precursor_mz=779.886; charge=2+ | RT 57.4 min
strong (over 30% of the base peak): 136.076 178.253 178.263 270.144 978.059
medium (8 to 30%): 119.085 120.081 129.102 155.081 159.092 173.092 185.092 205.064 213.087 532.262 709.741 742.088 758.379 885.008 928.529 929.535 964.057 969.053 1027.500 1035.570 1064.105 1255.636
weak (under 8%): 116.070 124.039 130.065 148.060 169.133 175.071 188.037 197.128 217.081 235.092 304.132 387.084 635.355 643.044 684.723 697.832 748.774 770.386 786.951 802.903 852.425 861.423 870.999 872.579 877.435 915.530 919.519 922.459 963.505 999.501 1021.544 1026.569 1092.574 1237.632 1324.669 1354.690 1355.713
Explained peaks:
mz,ion
120.081,imm(F)
136.076,imm(Y)
148.060,y1
205.064,b2
217.081,y2-H2O
235.092,y2
304.132,b3
532.262,y5
697.832,b13-NH3 2+
922.459,y8
963.505,b9-CH4SO
999.501,a9
1021.544,y9
1027.500,b9
1092.574,y10
1237.632,b11
1255.636,y11
1324.669,b12
1354.690,y12
Putative peptide: GM(ox)VYAVRSFPLSSE
Match confidence: firm, 99%
Calculated mass: 1557.7497 Da | Intensity explained: 20% | Bonds covered: 9 of 13 | Source protein: Cadherin-2 (CDH2, P19022) | Location: 85-98 | Species: Homo sapiens | Neutral mass: 1557.757 Da

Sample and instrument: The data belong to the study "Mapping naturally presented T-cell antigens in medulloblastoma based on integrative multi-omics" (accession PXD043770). The sample was prepared from Homo sapiens. Sample conditions: material: brain tumor tissue; clinical group: medulloblastoma; extract: HLA class II immunoprecipitation (Tü39 and L243). Was there a digestion step? No, the peptides were measured without protease treatment. MS2 spectra: HCD, acquired on Orbitrap Fusion Lumos.